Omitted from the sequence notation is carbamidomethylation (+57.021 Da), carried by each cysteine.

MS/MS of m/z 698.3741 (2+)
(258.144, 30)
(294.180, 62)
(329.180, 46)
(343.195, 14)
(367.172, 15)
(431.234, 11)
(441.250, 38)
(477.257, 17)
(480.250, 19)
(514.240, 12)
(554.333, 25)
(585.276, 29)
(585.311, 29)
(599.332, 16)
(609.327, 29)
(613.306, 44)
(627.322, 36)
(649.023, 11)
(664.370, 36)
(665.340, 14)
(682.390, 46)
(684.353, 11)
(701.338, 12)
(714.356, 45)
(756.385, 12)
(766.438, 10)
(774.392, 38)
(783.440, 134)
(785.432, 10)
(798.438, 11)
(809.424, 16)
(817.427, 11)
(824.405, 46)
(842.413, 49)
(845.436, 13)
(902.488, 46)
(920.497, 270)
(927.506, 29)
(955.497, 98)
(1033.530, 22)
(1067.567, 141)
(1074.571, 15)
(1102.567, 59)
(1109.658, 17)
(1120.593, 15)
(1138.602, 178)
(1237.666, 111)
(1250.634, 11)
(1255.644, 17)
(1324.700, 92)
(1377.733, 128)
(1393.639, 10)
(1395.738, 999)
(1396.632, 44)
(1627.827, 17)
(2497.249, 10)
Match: ASVAFHTQLFFK
Estimated probability: 99%
Calculated monoisotopic mass: 1394.7347 Da
Precursor mass error: -0.7 ppm
Share of listed intensity explained: 81%
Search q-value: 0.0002
From protein: Exosome complex exonuclease RRP44 (Dis3, Q9CSH3)
Protein's organism: Mus musculus
Residues the ladder does not order: F11-K12
Ion assignments: 294.18 -> y2+; 441.25 -> y3+; 554.33 -> y4+; 682.39 -> y5+; 783.44 -> y6+; 920.50 -> y7+; 1067.57 -> y8+; 1138.60 -> y9+; 1237.67 -> y10+; 1324.70 -> y11+; 258.14 -> b3+; 329.18 -> b4+; 613.31 -> b6+; 714.36 -> b7+; 842.41 -> b8+; 955.50 -> b9+; 1102.57 -> b10+; 902.49 -> y7-H2O+; 1120.59 -> y9-H2O+; 824.41 -> b8-H2O+; 585.31 -> a6+; 927.51 -> a9+; 1074.57 -> a10+; 1395.74 -> precursor+; 343.20 -> int(TQL); 367.17 -> int(HTQ); 514.24 -> int(FHTQ)

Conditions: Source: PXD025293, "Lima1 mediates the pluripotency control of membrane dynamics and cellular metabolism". Organism of origin: Mus musculus. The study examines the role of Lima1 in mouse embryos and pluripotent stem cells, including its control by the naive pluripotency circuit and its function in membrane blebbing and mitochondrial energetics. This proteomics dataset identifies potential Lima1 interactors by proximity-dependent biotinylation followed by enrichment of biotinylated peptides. The sample: treatment: proximity-dependent biotinylation of Lima1 interactors; extract: anti-biotin antibody enrichment of biotinylated peptides. Cleaved with trypsin. The instrument used was timsTOF Pro. Fragments with a clear isotope pattern were recalculated as singly charged ions.